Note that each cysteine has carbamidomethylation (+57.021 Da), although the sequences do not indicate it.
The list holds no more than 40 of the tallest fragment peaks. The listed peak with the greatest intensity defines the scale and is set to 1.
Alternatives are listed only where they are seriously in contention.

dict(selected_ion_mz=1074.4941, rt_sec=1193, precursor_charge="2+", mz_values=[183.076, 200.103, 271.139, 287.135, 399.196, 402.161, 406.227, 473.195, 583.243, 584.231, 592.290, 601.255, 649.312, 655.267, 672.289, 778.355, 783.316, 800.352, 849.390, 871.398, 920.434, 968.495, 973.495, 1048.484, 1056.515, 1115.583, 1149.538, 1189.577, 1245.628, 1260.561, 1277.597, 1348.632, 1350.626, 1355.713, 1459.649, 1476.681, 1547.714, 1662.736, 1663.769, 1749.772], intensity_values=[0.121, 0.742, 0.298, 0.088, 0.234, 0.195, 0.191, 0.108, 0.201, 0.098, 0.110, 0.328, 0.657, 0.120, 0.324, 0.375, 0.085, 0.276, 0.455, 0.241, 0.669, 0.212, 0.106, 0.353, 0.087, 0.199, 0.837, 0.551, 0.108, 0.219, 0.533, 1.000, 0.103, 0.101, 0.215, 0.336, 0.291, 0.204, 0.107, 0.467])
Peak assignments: 406.227 y4; 592.290 y6; 649.312 y7; 778.355 y8; 849.390 y9; 920.434 y10; 1048.484 y11; 1149.538 y12; 1277.597 y13; 1348.632 y14; 1476.681 y15; 1547.714 y16; 1662.736 y17; 1749.772 y18; 200.103 b2; 271.139 b3; 399.196 b4; 601.255 b6; 672.289 b7; 800.352 b8; 871.398 b9; 1260.561 y13-NH3; 1459.649 y15-NH3; 183.076 b2-NH3; 583.243 b6-H2O; 584.231 b6-NH3; 655.267 b7-NH3; 783.316 b8-NH3; 287.135 int. AQS; 402.161 int. AQSD
First choice: AQAQSDAQAQTQAAEGGETSAK
Confidence in the match: high, 99%
Chemical formula: C84H138N28O38
Theoretical neutral mass: 2146.9727 Da
Share of listed intensity explained: 86%
Cleavages seen: 16 of 21
Protein: Ryanodine receptor (A0A7M7T6K6)
Protein positions: 2349-2370
Organism: Nasonia vitripennis

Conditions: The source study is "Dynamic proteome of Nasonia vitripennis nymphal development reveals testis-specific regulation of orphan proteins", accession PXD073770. Sample from Nasonia vitripennis. The protease used was trypsin. Measurements were performed with Q Exactive HF as the instrument.